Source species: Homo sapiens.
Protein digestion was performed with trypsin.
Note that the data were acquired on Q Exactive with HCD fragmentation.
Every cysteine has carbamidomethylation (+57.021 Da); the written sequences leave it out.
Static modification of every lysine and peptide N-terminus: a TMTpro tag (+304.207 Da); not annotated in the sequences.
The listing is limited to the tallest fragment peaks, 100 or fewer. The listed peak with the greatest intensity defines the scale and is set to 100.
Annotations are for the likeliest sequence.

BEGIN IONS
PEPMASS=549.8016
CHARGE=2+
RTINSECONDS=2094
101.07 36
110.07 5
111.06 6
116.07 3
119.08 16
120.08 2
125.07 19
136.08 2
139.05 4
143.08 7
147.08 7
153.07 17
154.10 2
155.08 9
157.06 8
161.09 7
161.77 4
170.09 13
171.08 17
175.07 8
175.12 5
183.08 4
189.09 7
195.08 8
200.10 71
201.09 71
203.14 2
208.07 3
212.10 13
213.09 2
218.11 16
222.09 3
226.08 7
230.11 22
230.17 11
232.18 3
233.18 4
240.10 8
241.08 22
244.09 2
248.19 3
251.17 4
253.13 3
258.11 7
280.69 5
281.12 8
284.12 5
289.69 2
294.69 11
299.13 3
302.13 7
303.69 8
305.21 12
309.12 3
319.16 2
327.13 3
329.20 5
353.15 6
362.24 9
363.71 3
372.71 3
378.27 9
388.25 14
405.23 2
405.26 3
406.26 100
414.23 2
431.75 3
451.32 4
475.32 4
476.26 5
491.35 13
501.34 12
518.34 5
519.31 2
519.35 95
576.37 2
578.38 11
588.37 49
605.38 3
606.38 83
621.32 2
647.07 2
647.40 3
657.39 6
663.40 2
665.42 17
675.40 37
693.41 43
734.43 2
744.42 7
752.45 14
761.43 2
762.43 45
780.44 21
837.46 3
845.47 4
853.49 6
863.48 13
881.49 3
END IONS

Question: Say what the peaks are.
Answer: 101.07 [imm. Q], 147.08 [internal-SS-CO], 157.06 [internal-SS-H2O], 161.09 [internal-ST-CO], 171.08 [internal-ST-H2O], 175.07 [internal-SS], 189.09 [internal-ST], 200.10 [y2-H2O], 201.09 [y2-NH3], 212.10 [internal-TQ-H2O], 218.11 [y2], 230.11 [internal-TQ], 302.13 [y3-NH3], 305.21 [cleaved tag], 319.16 [y3], 378.27 [a1], 406.26 [b1], 491.35 [a2], 501.34 [b2-H2O], 519.35 [b2], 578.38 [a3], 588.37 [b3-H2O], 606.38 [b3], 665.42 [a4], 675.40 [b4-H2O], 693.41 [b4], 752.45 [a5], 762.43 [b5-H2O], 780.44 [b5], 853.49 [a6], 863.48 [b6-H2O], 881.49 [b6]

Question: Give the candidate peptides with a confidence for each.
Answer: TLSSSTQA (prob. 0.99)

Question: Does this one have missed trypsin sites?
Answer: Missed sites: 0.

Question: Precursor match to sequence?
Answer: Calc. m/z 549.8017, error -0.2 ppm.

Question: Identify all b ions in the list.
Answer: b1, b2, b3, b4, b5 and b6.